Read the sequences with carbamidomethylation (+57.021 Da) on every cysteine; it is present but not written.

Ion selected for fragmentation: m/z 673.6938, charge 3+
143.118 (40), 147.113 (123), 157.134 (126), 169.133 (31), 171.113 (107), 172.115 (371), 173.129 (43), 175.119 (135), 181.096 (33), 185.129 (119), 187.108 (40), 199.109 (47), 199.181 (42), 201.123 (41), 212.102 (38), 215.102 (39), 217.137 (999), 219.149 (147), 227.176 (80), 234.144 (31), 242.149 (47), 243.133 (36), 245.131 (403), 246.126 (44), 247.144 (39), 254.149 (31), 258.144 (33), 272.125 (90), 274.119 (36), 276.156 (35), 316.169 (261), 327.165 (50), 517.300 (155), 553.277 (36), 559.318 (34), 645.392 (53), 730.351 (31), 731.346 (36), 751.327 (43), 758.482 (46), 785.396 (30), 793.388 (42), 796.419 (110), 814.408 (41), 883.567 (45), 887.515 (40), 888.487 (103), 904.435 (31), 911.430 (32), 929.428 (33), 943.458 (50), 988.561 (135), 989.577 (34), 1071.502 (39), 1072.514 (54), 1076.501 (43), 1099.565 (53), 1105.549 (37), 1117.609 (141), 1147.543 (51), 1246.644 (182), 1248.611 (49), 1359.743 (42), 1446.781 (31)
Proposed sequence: MIALGSSLEETEIKLQEK
P(correct): 0.99
Modified residues: none
Formula: C87H151N21O31S
Mass error: -0.5 ppm
From protein: Myosin phosphatase Rho-interacting protein (Mprip, Q5SWZ5)
Location: 1040-1057
Precursor neutral mass: 2018.060 Da
Order taken from the database: M1-I2, L4-S6, L15-Q16
Fragment ions:
* 217.137 = a2+
* 245.131 = b2+
* 316.169 = b3+
* 1246.644 = y10+
* 517.300 = y4+
* 1117.609 = y9+
* 988.561 = y8+
* 157.134 = internal IA-CO
* 147.113 = y1+
* 185.129 = internal IA
* 171.113 = internal LG
* 645.392 = y5+
* 242.149 = internal LQ
* 758.482 = y6+
* 173.129 = internal SL-CO
* 1359.743 = y11+
* 201.123 = internal SL
* 143.118 = internal LG-CO
* 887.515 = y7+
* 243.133 = internal LE
* 276.156 = y2+
* 559.318 = y9++
* 258.144 = y2-H2O+
* 1446.781 = y12+

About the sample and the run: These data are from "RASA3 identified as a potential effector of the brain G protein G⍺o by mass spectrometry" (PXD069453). Species sampled: Mus musculus. The sample: material: whole brain lysate immunoprecipitate; treatment: anti-Gαo IP, GTPγS; dose: 100 µM nucleotide; extract: gel plug in-gel tryptic digest. Peptides were generated by digestion with trypsin. Spectra from Q Exactive Plus, fragmentation method HCD.